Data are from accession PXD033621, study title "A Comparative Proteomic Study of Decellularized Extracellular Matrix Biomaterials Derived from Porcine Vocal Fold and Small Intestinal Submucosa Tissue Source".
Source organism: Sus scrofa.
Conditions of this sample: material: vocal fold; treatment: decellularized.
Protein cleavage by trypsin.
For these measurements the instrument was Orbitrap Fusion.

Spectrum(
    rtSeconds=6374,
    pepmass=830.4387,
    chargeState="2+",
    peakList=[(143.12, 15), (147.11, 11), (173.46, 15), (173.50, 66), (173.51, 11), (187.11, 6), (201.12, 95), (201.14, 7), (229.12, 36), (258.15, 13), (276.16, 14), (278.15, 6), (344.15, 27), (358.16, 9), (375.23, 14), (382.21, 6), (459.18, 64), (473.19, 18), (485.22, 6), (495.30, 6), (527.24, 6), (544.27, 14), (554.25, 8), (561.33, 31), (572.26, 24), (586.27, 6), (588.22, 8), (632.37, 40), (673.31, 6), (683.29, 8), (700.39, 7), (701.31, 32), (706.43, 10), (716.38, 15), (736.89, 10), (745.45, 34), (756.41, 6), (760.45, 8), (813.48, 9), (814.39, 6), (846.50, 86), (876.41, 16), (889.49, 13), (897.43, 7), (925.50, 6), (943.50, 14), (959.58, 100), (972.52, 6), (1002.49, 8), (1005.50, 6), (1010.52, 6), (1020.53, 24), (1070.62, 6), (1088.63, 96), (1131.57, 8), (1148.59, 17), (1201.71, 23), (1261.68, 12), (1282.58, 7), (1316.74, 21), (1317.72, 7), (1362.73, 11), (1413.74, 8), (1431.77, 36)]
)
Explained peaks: 147.11 is y_1+ | 276.16 is y_2+ | 375.23 is y_3+ | 561.33 is y_4+ | 632.37 is y_5+ | 745.45 is y_6+ | 846.50 is y_7+ | 959.58 is y_8+ | 1088.63 is y_9+ | 1201.71 is y_10+ | 1316.74 is y_11+ | 1431.77 is y_12+ | 716.38 is y_12++ | 229.12 is b_2+ | 344.15 is b_3+ | 459.18 is b_4+ | 572.26 is b_5+ | 701.31 is b_6+ | 814.39 is b_7+ | 258.15 is y_2-H2O+ | 1070.62 is y_9-H2O+ | 554.25 is b_5-H2O+ | 683.29 is b_6-H2O+ | 897.43 is b_8-H2O+ | 201.12 is a_2+ | 544.27 is a_5+ | 673.31 is a_6+ | 358.16 is internal-DLE | 473.19 is internal-DDLE
Interpretation: DIDDLELTLAK[+58.0055]VEK
How sure: more likely than not, 75%
Lower-ranked matches: none found
Neutral mass: 1658.863 Da